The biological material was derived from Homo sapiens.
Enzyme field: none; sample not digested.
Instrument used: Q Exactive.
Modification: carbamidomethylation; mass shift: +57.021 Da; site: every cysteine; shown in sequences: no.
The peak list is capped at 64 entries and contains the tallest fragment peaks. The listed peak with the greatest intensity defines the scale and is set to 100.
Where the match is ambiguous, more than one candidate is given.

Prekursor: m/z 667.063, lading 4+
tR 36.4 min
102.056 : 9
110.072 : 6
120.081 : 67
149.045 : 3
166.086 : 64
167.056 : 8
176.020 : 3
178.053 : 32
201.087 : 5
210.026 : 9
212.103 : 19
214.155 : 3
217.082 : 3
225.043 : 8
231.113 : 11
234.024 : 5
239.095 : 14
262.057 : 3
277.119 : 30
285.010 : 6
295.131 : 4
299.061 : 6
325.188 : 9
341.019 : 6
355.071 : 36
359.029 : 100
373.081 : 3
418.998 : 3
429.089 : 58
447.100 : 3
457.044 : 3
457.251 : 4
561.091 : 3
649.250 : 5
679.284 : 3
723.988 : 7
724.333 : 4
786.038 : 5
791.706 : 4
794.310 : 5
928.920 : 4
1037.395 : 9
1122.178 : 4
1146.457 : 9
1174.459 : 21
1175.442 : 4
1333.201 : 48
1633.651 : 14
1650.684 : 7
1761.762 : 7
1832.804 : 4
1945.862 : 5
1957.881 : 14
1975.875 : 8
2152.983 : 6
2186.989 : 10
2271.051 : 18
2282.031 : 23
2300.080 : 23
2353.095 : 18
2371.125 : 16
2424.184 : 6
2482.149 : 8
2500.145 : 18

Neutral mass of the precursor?
The expression (m/z − 1.00728) × 4 evaluates to 2664.223 Da.

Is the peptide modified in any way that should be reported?
Negative.

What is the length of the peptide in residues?
23 amino acid residues.

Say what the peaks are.
102.056  imm E
110.072  imm H
120.081  imm F
166.086  y1
201.087  int AE
212.103  int PN
217.082  b2
277.119  y2-18
295.131  y2
325.188  int PNL
679.284  b6
794.310  b7
928.920  b16-18^2
1037.395  b9
1146.457  a10
1174.459  b10
1633.651  b14
1761.762  b15
1957.881  b17-18
1975.875  b17
2186.989  b19
2300.080  b20
2353.095  b21-18
2371.125  b21
2482.149  b22-18
2500.145  b22

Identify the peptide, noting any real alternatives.
TDTSHHDQDHPTFNKITPNLAEF
Confidence: near certain, 99%

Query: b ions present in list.
b2, b6, b7, b9, b10, b14, b15, b17, b19, b20, b21 and b22.